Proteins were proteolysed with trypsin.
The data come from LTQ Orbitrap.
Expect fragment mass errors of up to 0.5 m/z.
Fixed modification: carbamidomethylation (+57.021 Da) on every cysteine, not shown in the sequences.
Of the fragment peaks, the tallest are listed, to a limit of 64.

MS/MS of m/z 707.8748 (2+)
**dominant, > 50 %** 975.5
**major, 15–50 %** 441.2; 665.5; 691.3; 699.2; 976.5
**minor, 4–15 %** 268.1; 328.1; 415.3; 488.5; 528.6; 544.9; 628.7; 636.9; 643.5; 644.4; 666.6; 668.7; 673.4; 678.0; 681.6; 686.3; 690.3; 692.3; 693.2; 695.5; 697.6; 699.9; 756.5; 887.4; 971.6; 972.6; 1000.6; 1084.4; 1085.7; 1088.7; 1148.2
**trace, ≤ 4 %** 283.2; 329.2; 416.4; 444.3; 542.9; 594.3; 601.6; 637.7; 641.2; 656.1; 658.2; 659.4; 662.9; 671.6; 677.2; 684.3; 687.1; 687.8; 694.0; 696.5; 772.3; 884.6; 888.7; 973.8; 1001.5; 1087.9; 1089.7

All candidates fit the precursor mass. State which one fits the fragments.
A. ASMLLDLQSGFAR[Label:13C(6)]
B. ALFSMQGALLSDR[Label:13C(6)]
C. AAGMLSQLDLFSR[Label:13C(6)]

C; AAGMLSQLDLFSR[Label:13C(6)]. b and y ion matches: 3 for A, 1 for B and 15 for C.

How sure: 99%
Peak identities: y3 = 415.3; b5 = 444.3; y9^2+ = 542.9; y11^2+ = 636.9; y5 = 643.5; y5 iso1 = 644.4; b7 = 659.4; p-H2O^2+ = 699.2; y6 = 756.5; y7 = 884.6; b9 = 887.4; y8 = 971.6; a10 = 972.6; b10 = 1000.6; b10 iso1 = 1001.5